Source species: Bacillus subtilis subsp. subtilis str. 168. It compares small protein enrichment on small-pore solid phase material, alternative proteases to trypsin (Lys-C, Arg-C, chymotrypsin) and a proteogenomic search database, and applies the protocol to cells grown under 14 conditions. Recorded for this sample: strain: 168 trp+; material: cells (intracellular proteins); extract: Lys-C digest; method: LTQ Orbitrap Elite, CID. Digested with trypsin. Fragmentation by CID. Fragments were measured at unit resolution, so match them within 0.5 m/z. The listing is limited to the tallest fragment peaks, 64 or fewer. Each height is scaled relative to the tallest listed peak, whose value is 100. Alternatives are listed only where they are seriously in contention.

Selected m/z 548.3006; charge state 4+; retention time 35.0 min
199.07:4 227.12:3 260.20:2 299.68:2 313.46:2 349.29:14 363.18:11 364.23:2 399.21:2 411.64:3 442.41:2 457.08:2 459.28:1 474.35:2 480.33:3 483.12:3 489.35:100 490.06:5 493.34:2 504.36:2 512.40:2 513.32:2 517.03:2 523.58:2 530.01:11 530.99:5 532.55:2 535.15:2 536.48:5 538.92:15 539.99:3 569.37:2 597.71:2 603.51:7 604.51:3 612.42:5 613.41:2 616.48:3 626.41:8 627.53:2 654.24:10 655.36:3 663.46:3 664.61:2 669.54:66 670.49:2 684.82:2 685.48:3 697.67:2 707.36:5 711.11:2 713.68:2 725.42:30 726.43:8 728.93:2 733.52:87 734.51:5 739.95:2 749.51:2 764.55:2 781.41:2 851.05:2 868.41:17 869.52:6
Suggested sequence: ALERVGVPYFVSEKPEELK
P(correct): 99%
Modified residues: none | Formula: C101H160N24O30 | Calculated monoisotopic mass: 2189.1732 Da | Mass error: +0.0 ppm | Cleavages seen: 7 of 18 | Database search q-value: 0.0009 | Protein: Imidazole glycerol phosphate synthase subunit HisH (hisH, O34565) | Protein's organism: Bacillus subtilis
Explained peaks:
199.07 4 ?
227.12 3 ?
260.20 2 ?
299.68 2 ?
313.46 2 ?
349.29 14 ?
363.18 11 b7²⁺
364.23 2 ?
399.21 2 ?
411.64 3 ?
442.41 2 ?
457.08 2 ?
459.28 1 ?
474.35 2 ?
480.33 3 ?
483.12 3 ?
489.35 100 y12³⁺
490.06 5 ?
493.34 2 ?
504.36 2 ?
512.40 2 ?
513.32 2 ?
517.03 2 ?
523.58 2 ?
530.01 11 y9²⁺
530.99 5 ?
532.55 2 ?
535.15 2 ?
536.48 5 ?
538.92 15 ?
539.99 3 ?
569.37 2 ?
597.71 2 ?
603.51 7 y10²⁺
604.51 3 ?
612.42 5 ?
613.41 2 ?
616.48 3 b11²⁺
626.41 8 b6
627.53 2 b6 13C
654.24 10 ?
655.36 3 ?
663.46 3 ?
664.61 2 ?
669.54 66 y17³⁺
670.49 2 ?
684.82 2 y11²⁺
685.48 3 ?
697.67 2 ?
707.36 5 ?
711.11 2 ?
713.68 2 ?
725.42 30 b7
726.43 8 ?
728.93 2 ?
733.52 87 y12²⁺
734.51 5 ?
739.95 2 ?
749.51 2 ?
764.55 2 ?
781.41 2 ?
851.05 2 ?
868.41 17 ?
869.52 6 ?